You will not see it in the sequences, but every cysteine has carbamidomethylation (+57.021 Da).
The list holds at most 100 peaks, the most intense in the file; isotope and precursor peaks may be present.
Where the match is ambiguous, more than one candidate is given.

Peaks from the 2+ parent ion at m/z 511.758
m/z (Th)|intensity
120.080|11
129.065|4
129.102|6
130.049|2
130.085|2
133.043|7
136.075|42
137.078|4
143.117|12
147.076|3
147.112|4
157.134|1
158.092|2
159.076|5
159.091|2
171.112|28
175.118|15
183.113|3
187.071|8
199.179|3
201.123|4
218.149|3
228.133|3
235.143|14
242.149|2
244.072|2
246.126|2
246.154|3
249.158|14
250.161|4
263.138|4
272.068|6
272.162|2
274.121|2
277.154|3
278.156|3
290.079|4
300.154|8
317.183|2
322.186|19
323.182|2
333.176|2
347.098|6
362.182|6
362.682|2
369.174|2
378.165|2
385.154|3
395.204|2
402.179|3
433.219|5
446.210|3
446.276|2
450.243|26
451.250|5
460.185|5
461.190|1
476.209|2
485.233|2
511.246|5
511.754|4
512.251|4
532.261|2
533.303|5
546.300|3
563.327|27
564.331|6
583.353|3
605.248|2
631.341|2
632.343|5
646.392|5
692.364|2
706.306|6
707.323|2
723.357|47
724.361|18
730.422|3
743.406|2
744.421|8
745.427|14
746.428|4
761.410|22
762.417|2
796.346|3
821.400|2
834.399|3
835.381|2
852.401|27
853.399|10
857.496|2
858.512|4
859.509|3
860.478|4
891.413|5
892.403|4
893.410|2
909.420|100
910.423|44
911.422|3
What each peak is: 175.118 = y1 +R | 322.186 = y2 +F | 450.243 = y3 +Q | 563.327 = y4 +L | 723.357 = y5 +C | 362.182 = y5^2 | 852.401 = y6 +E | 909.420 = y7 +G | 171.112 = b2 +LG | 300.154 = b3 +E | 460.185 = b4 +C | 158.092 = y1-17 | 433.219 = y3-17 | 546.300 = y4-17 | 891.413 = y7-18 | 446.210 = y7-18^2 | 143.117 = a2 | 272.162 = a3 | 511.754 = precursor^2 | 159.076 = int GE-28 | 187.071 = int GE | 242.149 = int LQ | 246.126 = int CL-28 | 272.068 = int EC-18 | 274.121 = int CL | 290.079 = int EC | 347.098 = int GEC | 402.179 = int CLQ | 120.080 = F immonium | 133.043 = C(cam) immonium | 362.682 = y5^2 iso1 | 451.250 = y3 iso1 | 461.190 = b4 iso1 | 512.251 = precursor^2 iso1 | 564.331 = y4 iso1 | 724.361 = y5 iso1 | 853.399 = y6 iso1 | 910.423 = y7 iso1 | 911.422 = y7 iso2
Potential peptides:
1) LGECLQFR (0.99)
Formula: C44H71N13O13S
Calculated monoisotopic mass: 1021.5015 Da
Bond coverage: 7 of 7
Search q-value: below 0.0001
Protein match: Ectopic P granules protein 2 (epg-2, Q95XR4)
Species: Caenorhabditis elegans
Observed mass: 1021.501 Da
Stretches of unproven order: none

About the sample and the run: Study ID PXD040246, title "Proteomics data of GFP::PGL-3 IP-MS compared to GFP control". Organism of origin: Caenorhabditis elegans. Recorded for this sample: material: embryos; treatment: heat stress (26 °C); extract: GFP-Trap immunoprecipitation. Protease used: trypsin. For these measurements the instrument was Orbitrap Exploris 480 and fragmentation was done by HCD.